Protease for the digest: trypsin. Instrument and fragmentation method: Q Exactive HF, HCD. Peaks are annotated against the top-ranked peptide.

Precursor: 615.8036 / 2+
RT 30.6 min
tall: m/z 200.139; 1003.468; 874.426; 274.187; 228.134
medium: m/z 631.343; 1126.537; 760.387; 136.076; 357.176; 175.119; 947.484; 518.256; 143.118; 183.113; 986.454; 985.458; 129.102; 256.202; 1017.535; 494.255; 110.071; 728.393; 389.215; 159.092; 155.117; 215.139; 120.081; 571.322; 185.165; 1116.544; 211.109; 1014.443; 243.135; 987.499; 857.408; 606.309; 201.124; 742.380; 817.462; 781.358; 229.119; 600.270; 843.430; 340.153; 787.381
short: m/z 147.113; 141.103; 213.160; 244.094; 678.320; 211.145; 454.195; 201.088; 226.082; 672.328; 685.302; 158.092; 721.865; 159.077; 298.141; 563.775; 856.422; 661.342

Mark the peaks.
m/z 158.09: y1-NH3
m/z 175.12: y1
m/z 200.14: a2
m/z 211.11: b2-NH3
m/z 215.14: internal LE-CO
m/z 226.08: internal EN-H2O
m/z 228.13: b2
m/z 243.14: internal LE
m/z 244.09: internal EN
m/z 274.19: y2
m/z 340.15: b3-NH3
m/z 357.18: b3
m/z 389.22: y3
m/z 454.20: b4-NH3
m/z 518.26: y4
m/z 631.34: y5
m/z 742.38: y6-H2O
m/z 760.39: y6
m/z 856.42: y7-H2O
m/z 857.41: y7-NH3
m/z 874.43: y7
m/z 985.46: y8-H2O
m/z 986.45: y8-H2O 13C
m/z 1003.47: y8
m/z 1116.54: y9

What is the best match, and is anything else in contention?
1. NLENELEDVR (prob. 99%)